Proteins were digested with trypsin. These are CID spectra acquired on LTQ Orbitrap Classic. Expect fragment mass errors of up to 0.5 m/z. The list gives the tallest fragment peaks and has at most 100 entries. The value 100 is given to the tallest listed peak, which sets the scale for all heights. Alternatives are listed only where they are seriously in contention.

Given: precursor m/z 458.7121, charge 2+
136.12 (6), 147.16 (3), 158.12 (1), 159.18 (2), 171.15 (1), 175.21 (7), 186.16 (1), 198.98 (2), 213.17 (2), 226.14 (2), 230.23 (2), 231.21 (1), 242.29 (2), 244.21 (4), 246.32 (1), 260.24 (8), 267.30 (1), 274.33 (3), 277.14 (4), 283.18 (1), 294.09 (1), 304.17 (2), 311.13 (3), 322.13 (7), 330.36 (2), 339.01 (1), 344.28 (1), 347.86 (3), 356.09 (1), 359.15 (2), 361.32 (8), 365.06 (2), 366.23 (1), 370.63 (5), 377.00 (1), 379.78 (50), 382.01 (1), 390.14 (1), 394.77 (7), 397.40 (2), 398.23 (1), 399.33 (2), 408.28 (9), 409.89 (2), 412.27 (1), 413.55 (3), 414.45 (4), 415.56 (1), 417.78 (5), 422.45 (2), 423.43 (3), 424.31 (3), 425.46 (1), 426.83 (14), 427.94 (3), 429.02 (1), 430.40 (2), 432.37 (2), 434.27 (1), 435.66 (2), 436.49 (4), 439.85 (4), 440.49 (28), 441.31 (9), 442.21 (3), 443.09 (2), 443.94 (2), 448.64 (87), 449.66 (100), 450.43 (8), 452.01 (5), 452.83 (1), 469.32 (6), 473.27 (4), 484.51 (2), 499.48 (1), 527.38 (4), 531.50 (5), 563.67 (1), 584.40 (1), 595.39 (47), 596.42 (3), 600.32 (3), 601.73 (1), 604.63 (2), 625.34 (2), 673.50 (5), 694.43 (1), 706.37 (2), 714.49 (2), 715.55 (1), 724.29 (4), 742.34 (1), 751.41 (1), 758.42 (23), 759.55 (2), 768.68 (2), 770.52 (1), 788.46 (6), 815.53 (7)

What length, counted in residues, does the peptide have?
Peptide length = 8 residues.

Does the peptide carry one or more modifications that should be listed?
Yes (oxidation on M4).

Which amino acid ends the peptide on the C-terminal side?
That is arginine (R).

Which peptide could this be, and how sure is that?
  TGYM(ox)SSVR	99%

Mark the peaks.
136.12 (immonium Y), 175.21 (y1), 274.33 (y2), 361.32 (y3), 379.78 (y6++), 408.28 (y7++), 449.66 (prec-H2O++), 469.32 (b4), 595.39 (y5), 596.42 (y5 isotope), 758.42 (y6), 759.55 (y6 isotope), 815.53 (y7)

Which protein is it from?
Pyrophosphate--fructose 6-phosphate 1-phosphotransferase (pfp, A0AB38UJ07), residues 452 to 459 (other genes whose proteins hold it: 1).

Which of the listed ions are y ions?
y1, y2, y3, y5, y6 and y7.